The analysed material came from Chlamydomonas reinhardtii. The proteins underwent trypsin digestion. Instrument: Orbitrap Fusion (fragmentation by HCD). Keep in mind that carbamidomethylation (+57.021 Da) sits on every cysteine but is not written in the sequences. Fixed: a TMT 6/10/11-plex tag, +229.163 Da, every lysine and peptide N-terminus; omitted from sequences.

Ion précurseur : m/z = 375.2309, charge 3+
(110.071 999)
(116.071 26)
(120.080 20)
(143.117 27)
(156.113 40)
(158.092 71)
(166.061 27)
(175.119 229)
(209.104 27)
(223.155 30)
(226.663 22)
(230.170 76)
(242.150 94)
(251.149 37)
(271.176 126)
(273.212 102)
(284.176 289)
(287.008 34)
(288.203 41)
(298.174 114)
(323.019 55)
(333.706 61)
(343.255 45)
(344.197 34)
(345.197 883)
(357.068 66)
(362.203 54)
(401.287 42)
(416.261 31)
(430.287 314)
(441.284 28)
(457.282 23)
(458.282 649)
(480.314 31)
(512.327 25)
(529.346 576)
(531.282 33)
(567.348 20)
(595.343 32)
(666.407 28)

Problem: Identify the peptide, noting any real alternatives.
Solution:
  DLHAGLLR 99%

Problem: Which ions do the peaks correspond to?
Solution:
  110.07 H immonium
  158.09 y1-NH3
  175.12 y1
  209.10 HA internal
  223.16 LH-CO internal
  230.17 whole tag
  242.15 AGL internal
  251.15 LH internal
  271.18 y2-NH3
  288.20 y2
  298.17 b3++
  333.71 y6++
  345.20 b1
  362.20 b5++
  401.29 y3
  430.29 a2
  441.28 y4-NH3
  458.28 b2
  529.35 y5
  567.35 a3
  595.34 b3
  666.41 y6

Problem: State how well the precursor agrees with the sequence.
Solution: The error is -0.3 ppm, given a calculated m/z of 375.2310.

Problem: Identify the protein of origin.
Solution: ARID domain-containing protein (CHLRE_12g508050v5, A0A2K3D2T6), residues 493 to 500.